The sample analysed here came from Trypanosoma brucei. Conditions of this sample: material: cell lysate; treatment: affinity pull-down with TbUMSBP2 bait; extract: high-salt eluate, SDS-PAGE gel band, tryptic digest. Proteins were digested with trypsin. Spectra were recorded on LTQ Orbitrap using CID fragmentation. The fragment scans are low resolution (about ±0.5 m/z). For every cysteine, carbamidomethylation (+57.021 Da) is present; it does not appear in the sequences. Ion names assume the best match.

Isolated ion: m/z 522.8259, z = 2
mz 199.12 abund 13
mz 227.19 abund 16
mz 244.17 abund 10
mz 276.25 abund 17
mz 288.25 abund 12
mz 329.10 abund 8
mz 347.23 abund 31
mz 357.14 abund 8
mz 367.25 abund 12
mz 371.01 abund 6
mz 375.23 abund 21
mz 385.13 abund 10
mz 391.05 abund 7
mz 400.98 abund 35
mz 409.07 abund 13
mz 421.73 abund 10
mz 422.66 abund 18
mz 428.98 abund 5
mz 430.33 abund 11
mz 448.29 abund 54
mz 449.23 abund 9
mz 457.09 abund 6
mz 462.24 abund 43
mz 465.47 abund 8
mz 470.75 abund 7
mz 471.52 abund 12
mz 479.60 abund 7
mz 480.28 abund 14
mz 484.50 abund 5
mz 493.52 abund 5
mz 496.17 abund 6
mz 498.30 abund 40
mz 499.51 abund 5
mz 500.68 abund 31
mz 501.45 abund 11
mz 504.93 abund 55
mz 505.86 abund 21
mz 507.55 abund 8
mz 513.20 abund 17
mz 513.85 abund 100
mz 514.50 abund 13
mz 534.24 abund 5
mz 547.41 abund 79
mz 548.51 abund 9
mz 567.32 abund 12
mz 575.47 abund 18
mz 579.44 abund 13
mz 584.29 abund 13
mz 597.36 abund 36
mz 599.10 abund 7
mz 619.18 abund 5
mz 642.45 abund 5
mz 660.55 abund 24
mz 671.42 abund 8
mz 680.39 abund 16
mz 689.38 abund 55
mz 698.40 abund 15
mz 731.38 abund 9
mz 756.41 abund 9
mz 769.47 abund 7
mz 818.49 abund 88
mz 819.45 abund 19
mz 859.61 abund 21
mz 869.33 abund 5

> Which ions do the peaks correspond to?
276.25 -> y(2) +TR, 347.23 -> y(3) +A, 448.29 -> y(4) +T, 547.41 -> y(5) +V, 660.55 -> y(6) +L, 731.38 -> y(7) +A, 818.49 -> y(8) +S, 227.19 -> b(2) +LL, 385.13 -> b(4) +SA, 498.30 -> b(5) +L, 597.36 -> b(6) +V, 698.40 -> b(7) +T, 769.47 -> b(8) +A, 329.10 -> y(3)-H2O, 430.33 -> y(4)-H2O, 642.45 -> y(6)-H2O, 367.25 -> b(4)-H2O, 480.28 -> b(5)-H2O, 579.44 -> b(6)-H2O, 680.39 -> b(7)-H2O, 199.12 -> a(2), 513.85 -> precursor-H2O^2, 449.23 -> y(4) iso1, 548.51 -> y(5) iso1, 819.45 -> y(8) iso1

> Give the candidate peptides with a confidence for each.
LLSALVTATR
Estimated confidence: 0.99

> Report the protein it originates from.
Ribonuclease, putative (Tb09.211.4350, Q38D76), residues 366 to 375.

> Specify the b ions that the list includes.
b2, b4, b5, b6, b7 and b8.

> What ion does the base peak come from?
m/z 513.85 is labelled precursor-H2O^2, which refers to the whole peptide after loss of water.

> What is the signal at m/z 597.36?
m/z: 597.36 | Ion: b(6) | Description: the first 6 residues (LLSALV), charge 1+